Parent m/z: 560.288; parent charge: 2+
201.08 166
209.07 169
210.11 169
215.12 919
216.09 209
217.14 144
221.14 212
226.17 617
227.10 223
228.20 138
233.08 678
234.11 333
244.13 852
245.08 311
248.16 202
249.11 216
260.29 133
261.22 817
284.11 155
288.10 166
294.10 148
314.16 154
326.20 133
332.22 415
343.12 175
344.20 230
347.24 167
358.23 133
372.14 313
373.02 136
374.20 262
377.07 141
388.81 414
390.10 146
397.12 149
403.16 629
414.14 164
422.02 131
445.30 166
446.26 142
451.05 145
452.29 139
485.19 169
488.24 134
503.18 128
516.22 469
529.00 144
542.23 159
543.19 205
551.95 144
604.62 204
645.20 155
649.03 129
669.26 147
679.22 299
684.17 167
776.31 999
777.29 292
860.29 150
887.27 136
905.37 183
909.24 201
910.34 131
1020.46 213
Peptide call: VDEPYLAANK (99%)
Formula: C50H78N12O17
Backbone bonds with an ion: 8 of 9
Species: Bacillus subtilis
Observed mass: 1118.561 Da
Order not fixed by the main ion series: N9-K10
Interpreted peaks:
215.12 → b2
261.22 → y2
314.16 → y3-H2O
326.20 → b3-H2O
332.22 → y3
344.20 → b3
388.81 → y7++
403.16 → y4
516.22 → y5
679.22 → y6
776.31 → y7
777.29 → y7 M+1
905.37 → y8
1020.46 → y9

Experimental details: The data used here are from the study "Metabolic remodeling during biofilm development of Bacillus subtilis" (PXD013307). Sample species: Bacillus subtilis subsp. subtilis NCIB 3610 = ATCC 6051 = DSM 10. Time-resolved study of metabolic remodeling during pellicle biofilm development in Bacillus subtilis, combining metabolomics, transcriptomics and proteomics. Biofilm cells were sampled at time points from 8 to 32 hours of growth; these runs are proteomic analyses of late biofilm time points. Sample conditions: strain: NCIB 3610; material: pellicle biofilm cells; time: 32 h. Peptides were generated by digestion with trypsin. MS2 fragmentation method: HCD. Fragments were measured at unit resolution, so match them within 0.5 m/z.